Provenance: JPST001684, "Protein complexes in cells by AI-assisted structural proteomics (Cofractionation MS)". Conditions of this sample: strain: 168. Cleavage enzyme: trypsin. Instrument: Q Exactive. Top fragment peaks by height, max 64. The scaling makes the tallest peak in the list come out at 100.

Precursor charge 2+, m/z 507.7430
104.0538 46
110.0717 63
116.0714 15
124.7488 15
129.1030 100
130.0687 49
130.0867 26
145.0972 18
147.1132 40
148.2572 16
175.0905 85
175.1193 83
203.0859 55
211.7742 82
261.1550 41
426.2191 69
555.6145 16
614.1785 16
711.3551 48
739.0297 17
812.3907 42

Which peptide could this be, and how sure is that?
1. MATGIDHNR, very strong, 98%

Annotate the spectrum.
  104.0538 immonium M
  110.0717 immonium H
  175.0905 a2
  175.1193 y1
  203.0859 b2
  426.2191 y3
  711.3551 y6
  812.3907 y7